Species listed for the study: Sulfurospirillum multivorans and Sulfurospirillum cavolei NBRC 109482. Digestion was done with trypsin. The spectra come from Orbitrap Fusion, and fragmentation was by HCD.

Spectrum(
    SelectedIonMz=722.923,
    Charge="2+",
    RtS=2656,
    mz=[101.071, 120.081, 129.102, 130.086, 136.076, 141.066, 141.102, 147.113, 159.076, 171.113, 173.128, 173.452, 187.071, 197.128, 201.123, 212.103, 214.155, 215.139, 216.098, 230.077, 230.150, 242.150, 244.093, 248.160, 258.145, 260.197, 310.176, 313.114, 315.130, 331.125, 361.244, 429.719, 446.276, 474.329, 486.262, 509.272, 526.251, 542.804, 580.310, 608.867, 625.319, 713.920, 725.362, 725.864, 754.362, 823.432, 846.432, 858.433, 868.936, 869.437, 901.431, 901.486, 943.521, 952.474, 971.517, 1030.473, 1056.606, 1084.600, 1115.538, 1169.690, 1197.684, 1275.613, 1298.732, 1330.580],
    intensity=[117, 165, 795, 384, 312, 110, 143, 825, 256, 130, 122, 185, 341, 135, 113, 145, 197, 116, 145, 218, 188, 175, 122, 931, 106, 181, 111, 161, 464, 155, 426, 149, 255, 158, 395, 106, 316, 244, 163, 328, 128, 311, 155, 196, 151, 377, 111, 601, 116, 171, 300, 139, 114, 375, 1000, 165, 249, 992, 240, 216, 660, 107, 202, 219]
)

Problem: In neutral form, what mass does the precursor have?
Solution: 1443.831 Da = 2 × (m/z − 1.00728).

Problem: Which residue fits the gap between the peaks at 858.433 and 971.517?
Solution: Delta = 113.084; match: leucine or isoleucine (L/I) (residue mass 113.084).

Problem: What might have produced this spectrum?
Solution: LDRETSGVLLLTK (99%)

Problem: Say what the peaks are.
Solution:
y1-H2O: 129.102
y1-NH3: 130.086
y1: 147.113
internal-LT-H2O: 197.128
a2: 201.123
internal-LT: 215.139
y2-H2O: 230.150
y2: 248.160
y3: 361.244
b8(2+): 429.719
y4: 474.329
b9(2+): 486.262
b10(2+): 542.804
y11(2+): 608.867
parent-H2O(2+): 713.920
b8: 858.433
a9: 943.521
b9: 971.517
a10: 1056.606
b10: 1084.600
a11: 1169.690
b11: 1197.684
b12: 1298.732

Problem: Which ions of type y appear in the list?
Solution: y1, y2, y3, y4 and y11.